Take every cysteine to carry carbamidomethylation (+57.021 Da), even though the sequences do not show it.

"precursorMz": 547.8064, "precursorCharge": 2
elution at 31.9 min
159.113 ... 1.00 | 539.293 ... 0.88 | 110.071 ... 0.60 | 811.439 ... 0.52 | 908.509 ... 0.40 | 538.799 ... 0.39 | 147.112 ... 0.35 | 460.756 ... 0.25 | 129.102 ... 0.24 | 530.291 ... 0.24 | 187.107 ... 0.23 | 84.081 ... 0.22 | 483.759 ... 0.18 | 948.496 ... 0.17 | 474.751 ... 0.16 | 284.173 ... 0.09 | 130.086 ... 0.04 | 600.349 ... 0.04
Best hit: SVSGRLPNHK, 0.90
Modifications: none | Monoisotopic mass: 1093.5992 Da | Explained intensity: 89% | Backbone bonds with an ion: 4 of 9 | Protein: Large ribosomal subunit protein uL30 (rpmD, Q88QL7) | Order not fixed by the main ion series: S1-V2, S3-L6, P7-N8
Fragment annotation: y1 = 147.112; y2 = 284.173; y8 = 908.509; b2 = 187.107; b6 = 600.349; b8 = 811.439; b9 = 948.496; b9 2+ = 474.751; y1-H2O = 129.102; y1-NH3 = 130.086; a2 = 159.113; prec-H2O 2+ = 538.799; prec-NH3 2+ = 539.293; Imm-K-NH3 = 84.081; Imm-H = 110.071

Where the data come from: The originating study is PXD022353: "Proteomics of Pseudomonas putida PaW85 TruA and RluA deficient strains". Organism(s): Pseudomonas putida KT2440. Experimental condition: strain: PaW85 (KT2440 isogenic); material: whole cells; genotype: wild type; medium: M9 glucose + casamino acids; time: mid-log phase. Proteolytic enzyme: trypsin. Tandem mass spectra were obtained on LTQ Orbitrap XL.